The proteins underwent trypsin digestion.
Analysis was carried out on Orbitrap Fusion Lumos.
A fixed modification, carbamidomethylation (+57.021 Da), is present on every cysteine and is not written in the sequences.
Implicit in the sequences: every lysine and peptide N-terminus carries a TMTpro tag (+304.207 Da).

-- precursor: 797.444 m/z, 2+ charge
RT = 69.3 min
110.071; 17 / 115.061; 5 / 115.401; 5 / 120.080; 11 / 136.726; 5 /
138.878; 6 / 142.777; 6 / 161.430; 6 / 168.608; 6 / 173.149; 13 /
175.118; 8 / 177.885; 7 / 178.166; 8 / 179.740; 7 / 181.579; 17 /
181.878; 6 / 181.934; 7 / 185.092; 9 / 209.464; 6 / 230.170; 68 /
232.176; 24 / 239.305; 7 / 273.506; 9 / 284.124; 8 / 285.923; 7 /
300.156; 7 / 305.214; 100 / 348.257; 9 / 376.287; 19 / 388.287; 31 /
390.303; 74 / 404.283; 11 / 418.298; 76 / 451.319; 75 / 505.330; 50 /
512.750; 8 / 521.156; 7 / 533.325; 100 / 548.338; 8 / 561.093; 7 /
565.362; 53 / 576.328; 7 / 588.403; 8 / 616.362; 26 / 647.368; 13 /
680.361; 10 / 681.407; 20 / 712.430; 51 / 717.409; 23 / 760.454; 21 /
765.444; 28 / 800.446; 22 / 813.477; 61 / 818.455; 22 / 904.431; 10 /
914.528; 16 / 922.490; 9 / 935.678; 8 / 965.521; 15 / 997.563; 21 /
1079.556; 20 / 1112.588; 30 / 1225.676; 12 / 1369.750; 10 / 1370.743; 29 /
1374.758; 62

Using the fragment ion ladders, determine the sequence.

Precursor (2+) at m/z 797.444: neutral mass 1592.873 Da.

Reading from the C-terminal end, the y series starts at water plus a proton (19.018):
y1 451.319: +432.301 = K(+304.21)
y2 565.362: +114.043 = N
y3 712.430: +147.068 = F
y4 813.477: +101.047 = T
y5 914.528: +101.051 = T
Subtract the last y ion from the whole peptide (MH+): 679.35 = a gap (residues unknown)

b-ion ladder, read starting at the N-terminus, from a single proton (1.007):
b1 418.298: +417.291 = L/I with the terminal +304.21
b2 533.325: +115.027 = D
b3 680.361: +147.036 = M(+15.99)

Peptide match IDM(ox)TTFNK; calc. mass 1592.873 Da. The masses do not tell L from I, so that choice is not read from the ladders.

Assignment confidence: 99%
Assigned peaks: 120.080 = imm(F) | 305.214 = intact tag | 390.303 = a1 | 418.298 = b1 | 451.319 = y1 | 505.330 = a2 | 533.325 = b2 | 548.338 = y2-NH3 | 565.362 = y2 | 616.362 = b3-CH4SO | 680.361 = b3 | 712.430 = y3 | 717.409 = b4-CH4SO | 765.444 = parent-CH4SO²⁺ | 813.477 = y4 | 818.455 = b5-CH4SO | 914.528 = y5 | 965.521 = b6-CH4SO | 997.563 = y6-CH4SO | 1112.588 = y7-CH4SO